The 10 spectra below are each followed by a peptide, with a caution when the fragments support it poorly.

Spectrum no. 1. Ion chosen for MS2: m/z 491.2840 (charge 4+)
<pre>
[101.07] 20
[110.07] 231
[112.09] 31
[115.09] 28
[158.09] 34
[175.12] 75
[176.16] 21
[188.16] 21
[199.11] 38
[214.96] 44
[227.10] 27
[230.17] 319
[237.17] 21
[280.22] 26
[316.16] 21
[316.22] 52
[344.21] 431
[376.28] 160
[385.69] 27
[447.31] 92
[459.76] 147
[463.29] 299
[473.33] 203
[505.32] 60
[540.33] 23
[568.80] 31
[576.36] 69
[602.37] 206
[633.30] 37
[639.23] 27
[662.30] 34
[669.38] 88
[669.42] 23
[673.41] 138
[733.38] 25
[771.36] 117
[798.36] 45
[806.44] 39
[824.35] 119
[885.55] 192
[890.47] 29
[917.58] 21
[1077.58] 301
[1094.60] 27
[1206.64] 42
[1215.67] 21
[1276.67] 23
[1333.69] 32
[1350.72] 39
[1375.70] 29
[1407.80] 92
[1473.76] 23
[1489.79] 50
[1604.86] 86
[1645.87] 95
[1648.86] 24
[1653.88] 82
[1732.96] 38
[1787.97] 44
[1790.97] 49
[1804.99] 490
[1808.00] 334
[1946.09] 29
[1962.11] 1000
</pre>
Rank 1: [TMT6plex]-K[TMT6plex]C[Carbamidomethyl]NTDQAGRPK[TMT6plex] 99%
Fragment matches: 1962.11 is p | 230.17 is tag ion | 1077.58 is b5 | 473.33 is y2 | 885.55 is y6 | 376.28 is y1 | 1489.79 is b9 | 1333.69 is b8 | 112.09 is immonium R-NH3 | 1375.70 is y10 | 1276.67 is b7 | 669.42 is y4-NH3 | 1215.67 is y9 | 237.17 is y2 2+ | 101.07 is immonium Q

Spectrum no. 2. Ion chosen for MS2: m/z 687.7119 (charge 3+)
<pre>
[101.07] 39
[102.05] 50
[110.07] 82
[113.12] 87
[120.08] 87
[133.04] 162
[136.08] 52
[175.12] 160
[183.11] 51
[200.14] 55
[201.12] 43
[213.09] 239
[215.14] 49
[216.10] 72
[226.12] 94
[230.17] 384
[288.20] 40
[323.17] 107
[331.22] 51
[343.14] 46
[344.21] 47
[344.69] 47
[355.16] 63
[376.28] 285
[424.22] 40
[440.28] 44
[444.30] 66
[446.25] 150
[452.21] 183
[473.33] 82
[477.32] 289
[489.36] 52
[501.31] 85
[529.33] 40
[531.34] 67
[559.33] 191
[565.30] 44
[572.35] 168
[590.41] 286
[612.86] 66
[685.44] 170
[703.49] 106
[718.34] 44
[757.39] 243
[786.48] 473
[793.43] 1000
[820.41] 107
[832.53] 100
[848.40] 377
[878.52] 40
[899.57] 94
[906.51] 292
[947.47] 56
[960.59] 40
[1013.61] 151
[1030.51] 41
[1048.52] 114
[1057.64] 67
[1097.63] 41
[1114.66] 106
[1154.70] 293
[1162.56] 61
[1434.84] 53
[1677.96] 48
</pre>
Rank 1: [TMT6plex]-SELEC[Carbamidomethyl]VTNITLANVIR 99%
Fragment matches: 786.48 is y7 | 230.17 is tag ion | 848.40 is b5 | 559.33 is b3 | 685.44 is y6 | 572.35 is y5 | 133.04 is immonium C(cam) | 175.12 is y1 | 1013.61 is y9 | 446.25 is b2 | 1048.52 is b7 | 820.41 is a5 | 1114.66 is y10 | 899.57 is y8 | 501.31 is y4 | 531.34 is a3 | 1162.56 is b8 | 947.47 is b6 | 102.05 is immonium E | 1030.51 is b7-H2O | 1097.63 is y10-NH3 | 288.20 is y2

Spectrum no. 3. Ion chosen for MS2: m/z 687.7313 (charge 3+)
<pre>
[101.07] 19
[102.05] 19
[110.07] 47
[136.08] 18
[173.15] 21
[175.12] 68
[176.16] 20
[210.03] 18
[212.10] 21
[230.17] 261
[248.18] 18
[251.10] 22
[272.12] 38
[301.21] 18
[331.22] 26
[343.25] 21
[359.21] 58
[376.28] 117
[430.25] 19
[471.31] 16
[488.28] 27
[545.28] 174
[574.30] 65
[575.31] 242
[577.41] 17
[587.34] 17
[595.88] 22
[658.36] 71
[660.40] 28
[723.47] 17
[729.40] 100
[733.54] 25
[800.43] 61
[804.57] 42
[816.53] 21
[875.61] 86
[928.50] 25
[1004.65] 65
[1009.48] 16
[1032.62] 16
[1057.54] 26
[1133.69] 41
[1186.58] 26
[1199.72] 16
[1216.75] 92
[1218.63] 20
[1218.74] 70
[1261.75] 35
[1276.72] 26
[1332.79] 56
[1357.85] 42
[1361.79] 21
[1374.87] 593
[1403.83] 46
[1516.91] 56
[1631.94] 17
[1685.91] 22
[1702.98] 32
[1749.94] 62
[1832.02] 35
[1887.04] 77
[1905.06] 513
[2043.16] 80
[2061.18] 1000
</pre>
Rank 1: [TMT6plex]-EADLAAQEEAAK[TMT6plex]K[TMT6plex] 99%
Fragment matches: 2061.18 is p | 230.17 is tag ion | 545.28 is b3 | 376.28 is y1 | 729.40 is b5 | 875.61 is y4 | 658.36 is b4 | 1004.65 is y5 | 800.43 is b6 | 359.21 is b1 | 1332.79 is y8 | 1516.91 is y10 | 1403.83 is y9 | 804.57 is y3 | 1133.69 is y6 | 272.12 is internal EAA | 1261.75 is y7 | 1702.98 is y12 | 331.22 is a1 | 1057.54 is b8 | 1186.58 is b9 | 928.50 is b7 | 733.54 is y2 | 1685.91 is b12 | 102.05 is immonium E | 101.07 is immonium Q | 430.25 is b2 | 1631.94 is y11

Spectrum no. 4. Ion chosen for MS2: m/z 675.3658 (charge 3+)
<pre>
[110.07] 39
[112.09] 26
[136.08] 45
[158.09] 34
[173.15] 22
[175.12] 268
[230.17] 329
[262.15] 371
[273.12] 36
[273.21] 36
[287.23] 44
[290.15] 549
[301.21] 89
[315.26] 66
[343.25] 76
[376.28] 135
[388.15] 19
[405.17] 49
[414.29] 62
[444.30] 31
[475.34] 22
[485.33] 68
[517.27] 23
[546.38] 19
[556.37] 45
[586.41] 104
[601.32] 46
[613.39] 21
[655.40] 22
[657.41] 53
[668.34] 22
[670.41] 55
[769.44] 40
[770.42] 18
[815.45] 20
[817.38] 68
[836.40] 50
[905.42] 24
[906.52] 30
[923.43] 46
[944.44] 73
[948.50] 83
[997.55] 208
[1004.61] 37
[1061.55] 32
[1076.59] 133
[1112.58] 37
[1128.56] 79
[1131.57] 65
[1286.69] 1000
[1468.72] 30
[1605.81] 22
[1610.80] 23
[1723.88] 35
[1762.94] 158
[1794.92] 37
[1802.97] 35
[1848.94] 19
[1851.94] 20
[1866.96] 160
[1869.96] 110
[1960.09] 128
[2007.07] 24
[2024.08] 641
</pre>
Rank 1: [TMT6plex]-ALAAGGYDVEK[TMT6plex]NNSR at M+1 80%
Fragment matches: 262.15 is y2 | 230.17 is tag ion | 175.12 is y1 | 301.21 is b1 | 948.50 is b8 | 485.33 is b3 | 414.29 is b2 | 670.41 is b6 | 556.37 is b4 | 136.08 is immonium Y | 273.21 is a1 | 158.09 is y1-NH3 | 112.09 is immonium R-NH3 | 613.39 is b5

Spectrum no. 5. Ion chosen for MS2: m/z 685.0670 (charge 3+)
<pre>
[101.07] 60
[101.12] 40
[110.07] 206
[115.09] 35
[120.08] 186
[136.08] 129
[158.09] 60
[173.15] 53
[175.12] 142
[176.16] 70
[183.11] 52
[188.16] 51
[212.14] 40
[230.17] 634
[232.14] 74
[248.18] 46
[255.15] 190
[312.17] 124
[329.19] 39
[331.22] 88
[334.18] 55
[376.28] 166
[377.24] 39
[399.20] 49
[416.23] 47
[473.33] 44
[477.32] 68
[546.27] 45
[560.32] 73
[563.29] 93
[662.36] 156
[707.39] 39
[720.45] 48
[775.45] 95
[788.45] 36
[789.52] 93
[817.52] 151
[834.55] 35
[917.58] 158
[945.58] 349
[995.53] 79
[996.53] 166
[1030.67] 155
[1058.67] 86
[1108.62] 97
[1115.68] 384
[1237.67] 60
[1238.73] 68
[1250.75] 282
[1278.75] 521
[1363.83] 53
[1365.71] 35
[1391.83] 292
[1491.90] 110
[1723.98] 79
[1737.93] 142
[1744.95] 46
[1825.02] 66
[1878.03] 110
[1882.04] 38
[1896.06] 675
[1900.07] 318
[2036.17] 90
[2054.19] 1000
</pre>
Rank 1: [TMT6plex]-TK[TMT6plex]EQLGYIVFSGPR 99%
Fragment matches: 230.17 is tag ion | 1278.75 is b7 | 1115.68 is b6 | 945.58 is b4 | 1391.83 is b8 | 1250.75 is a7 | 255.15 is y2-NH3 | 120.08 is immonium F | 917.58 is a4 | 662.36 is y6 | 1030.67 is a5 | 817.52 is b3 | 175.12 is y1 | 136.08 is immonium Y | 312.17 is y3-NH3 | 1108.62 is y10 | 775.45 is y7 | 789.52 is a3 | 563.29 is y5 | 331.22 is b1 | 1058.67 is b5 | 995.53 is y9 | 101.07 is immonium Q | 158.09 is y1-NH3 | 334.18 is internal LGY | 1363.83 is a8 | 399.20 is y4-NH3 | 416.23 is y4 | 546.27 is y5-NH3 | 329.19 is y3 | 1365.71 is y12

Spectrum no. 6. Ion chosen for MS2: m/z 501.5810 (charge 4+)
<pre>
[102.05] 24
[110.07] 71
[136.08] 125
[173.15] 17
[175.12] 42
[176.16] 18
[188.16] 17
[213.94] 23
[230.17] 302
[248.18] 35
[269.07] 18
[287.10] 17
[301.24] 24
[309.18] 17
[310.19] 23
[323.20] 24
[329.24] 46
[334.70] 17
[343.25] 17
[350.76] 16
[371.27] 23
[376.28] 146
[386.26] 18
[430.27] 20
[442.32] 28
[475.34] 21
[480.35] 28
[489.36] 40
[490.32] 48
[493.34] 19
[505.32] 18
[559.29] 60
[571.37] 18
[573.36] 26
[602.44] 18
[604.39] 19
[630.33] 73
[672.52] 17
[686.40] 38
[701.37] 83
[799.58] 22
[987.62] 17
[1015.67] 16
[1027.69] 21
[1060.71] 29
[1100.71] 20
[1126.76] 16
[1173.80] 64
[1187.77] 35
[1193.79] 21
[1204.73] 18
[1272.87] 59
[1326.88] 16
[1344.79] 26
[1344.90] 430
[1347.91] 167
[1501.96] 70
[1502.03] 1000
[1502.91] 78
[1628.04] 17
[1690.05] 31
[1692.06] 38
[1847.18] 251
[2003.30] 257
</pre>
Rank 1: [TMT6plex]-K[TMT6plex]LVLQK[TMT6plex]DDK[TMT6plex] 90%
Fragment matches: 230.17 is tag ion | 2003.30 is p | 376.28 is y1 | 799.58 is b3 | 1204.73 is y6 | 672.52 is a2 | 1628.04 is b8 | 350.76 is b2 2+

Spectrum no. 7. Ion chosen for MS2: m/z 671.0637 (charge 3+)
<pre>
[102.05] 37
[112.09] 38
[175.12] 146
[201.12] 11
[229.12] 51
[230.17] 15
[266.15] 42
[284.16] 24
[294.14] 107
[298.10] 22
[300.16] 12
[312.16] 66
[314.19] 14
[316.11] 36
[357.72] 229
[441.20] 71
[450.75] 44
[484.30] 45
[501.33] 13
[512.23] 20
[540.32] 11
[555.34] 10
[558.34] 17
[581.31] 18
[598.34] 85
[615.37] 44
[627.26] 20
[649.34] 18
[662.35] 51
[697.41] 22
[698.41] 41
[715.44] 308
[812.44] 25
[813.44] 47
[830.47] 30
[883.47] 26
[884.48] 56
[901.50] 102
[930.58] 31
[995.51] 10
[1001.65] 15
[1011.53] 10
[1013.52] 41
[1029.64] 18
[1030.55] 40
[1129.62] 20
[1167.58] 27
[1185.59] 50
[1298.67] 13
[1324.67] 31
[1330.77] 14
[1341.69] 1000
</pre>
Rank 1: [TMT6plex]-K[TMT6plex]NTQVVSDAAYK[TMT6plex] 90%
Fragment matches: 930.58 is b4 | 883.47 is y6 | 1029.64 is b5 | 1001.65 is a5 | 230.17 is tag ion | 1330.77 is b8

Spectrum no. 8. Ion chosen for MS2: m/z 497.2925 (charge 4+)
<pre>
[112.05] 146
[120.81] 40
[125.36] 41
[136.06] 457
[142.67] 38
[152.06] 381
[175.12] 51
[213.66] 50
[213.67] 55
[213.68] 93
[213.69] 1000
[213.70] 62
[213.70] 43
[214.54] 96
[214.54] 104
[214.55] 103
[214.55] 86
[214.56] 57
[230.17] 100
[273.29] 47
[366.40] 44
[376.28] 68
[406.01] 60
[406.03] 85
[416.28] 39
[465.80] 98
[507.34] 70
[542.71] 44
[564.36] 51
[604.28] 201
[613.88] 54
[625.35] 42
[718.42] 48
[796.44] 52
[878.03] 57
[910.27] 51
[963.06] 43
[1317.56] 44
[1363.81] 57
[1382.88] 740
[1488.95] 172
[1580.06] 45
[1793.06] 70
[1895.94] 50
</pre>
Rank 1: [TMT6plex]-SGDDVRNPSVVVK[TMT6plex]R 90%
Fragment matches: 1382.88 is y10 | 604.28 is b4 | 230.17 is tag ion | 507.34 is y7 2+ | 564.36 is y8 2+ | 175.12 is y1

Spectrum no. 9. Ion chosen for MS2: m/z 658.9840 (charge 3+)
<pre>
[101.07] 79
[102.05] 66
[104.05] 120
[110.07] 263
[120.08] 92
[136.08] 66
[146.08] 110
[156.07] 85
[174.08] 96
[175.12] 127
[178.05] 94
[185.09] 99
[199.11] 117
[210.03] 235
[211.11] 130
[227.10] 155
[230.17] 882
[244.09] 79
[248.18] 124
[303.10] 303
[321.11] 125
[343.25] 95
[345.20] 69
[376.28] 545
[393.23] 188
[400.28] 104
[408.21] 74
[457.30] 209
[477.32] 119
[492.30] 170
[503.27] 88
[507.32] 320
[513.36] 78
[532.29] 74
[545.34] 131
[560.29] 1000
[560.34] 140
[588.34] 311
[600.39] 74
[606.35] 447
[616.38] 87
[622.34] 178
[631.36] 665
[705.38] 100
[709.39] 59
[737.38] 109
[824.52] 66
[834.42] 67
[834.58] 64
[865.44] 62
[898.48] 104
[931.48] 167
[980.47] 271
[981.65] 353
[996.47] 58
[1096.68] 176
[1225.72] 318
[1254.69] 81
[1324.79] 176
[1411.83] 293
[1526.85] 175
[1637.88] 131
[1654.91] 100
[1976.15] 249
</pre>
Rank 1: [TMT6plex]-YVNMQDPEM[Oxidation]DMK[TMT6plex] 99%
Fragment matches: 230.17 is tag ion | 376.28 is y1 | 606.35 is b3 | 507.32 is y2 | 588.34 is b3-H2O | 980.47 is b6 | 393.23 is b1 | 622.34 is y3 | 492.30 is b2 | 931.48 is y6-CH4SO | 104.05 is immonium M | 737.38 is b4 | 705.38 is y4-CH4SO | 101.07 is immonium Q | 834.42 is y5-CH4SO | 136.08 is immonium Y | 102.05 is immonium E | 865.44 is b5 | 709.39 is a4

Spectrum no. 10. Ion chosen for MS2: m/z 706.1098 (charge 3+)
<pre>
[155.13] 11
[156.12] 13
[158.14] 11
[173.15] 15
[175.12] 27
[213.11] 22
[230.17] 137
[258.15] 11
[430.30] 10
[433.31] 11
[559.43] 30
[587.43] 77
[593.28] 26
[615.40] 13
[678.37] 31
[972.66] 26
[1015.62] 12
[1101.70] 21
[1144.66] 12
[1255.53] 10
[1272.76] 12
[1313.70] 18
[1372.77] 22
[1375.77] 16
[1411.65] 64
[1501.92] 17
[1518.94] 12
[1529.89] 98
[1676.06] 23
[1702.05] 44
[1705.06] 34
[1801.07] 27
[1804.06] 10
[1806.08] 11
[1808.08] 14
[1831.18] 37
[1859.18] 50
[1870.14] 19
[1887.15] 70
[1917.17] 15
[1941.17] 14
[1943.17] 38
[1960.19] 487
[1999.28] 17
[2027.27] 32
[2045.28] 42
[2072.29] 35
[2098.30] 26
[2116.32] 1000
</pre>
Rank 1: [TMT6plex]-K[TMT6plex]PTTEEK[TMT6plex]K[TMT6plex]PAA 90%
Fragment matches: 2116.32 is p | 230.17 is tag ion | 1529.89 is y10 | 587.43 is b1 | 1859.18 is b8 | 1831.18 is a8 | 2027.27 is b10 | 559.43 is a1 | 972.66 is y5 | 1101.70 is y6 | 1501.92 is b7 | 1999.28 is a10 | 615.40 is y4 | 1144.66 is b6 | 1015.62 is b5 | 258.15 is y3

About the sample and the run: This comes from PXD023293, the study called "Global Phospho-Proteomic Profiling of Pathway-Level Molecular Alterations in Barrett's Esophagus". The sample is from Homo sapiens. The peptides come from proteins digested with trypsin. For these measurements the instrument was Q Exactive HF-X. Fragment peaks have been charge-reduced to 1+ wherever their charge could be determined.